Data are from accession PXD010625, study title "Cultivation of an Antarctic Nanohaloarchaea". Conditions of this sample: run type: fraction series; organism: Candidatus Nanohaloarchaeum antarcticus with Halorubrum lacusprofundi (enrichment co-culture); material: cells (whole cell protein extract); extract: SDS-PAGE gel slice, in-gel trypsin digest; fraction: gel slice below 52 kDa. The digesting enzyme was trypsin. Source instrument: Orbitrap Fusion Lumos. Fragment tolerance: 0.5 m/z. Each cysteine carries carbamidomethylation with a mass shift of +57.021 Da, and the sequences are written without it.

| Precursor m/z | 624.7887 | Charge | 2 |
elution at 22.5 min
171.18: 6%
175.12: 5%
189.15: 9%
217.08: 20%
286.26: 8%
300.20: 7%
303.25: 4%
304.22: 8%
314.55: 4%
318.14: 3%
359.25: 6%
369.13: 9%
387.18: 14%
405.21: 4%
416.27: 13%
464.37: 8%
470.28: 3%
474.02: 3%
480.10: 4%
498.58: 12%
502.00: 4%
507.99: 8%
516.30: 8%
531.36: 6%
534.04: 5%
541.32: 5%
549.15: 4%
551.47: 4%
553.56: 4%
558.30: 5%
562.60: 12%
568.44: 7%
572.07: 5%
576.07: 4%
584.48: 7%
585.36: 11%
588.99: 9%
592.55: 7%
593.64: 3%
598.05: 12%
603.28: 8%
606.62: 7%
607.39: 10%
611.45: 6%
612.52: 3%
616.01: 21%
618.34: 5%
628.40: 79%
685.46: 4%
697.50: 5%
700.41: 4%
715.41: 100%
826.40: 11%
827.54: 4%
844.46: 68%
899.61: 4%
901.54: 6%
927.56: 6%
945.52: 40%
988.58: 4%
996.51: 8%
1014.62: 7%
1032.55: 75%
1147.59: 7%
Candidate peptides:
* TDSTESPDLQR - 0.99
Monoisotopic mass: 1247.5630 Da; Intensity explained: 70%; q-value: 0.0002; Observed mass: 1247.563 Da
Annotation: 175.12 (y1), 303.25 (y2), 416.27 (y3), 531.36 (y4), 628.40 (y5), 715.41 (y6), 844.46 (y7), 945.52 (y8), 1032.55 (y9), 1147.59 (y10), 217.08 (b2), 304.22 (b3), 405.21 (b4), 611.45 (y5-NH3), 697.50 (y6-H2O), 826.40 (y7-H2O), 927.56 (y8-H2O), 1014.62 (y9-H2O), 387.18 (b4-H2O), 516.30 (b5-H2O), 603.28 (b6-H2O), 700.41 (b7-H2O), 189.15 (a2), 286.26 (y2-NH3 or b3-H2O), 616.01 (precursor-H2O^2), 612.52 (y5-NH3 isotope), 827.54 (y7-H2O isotope)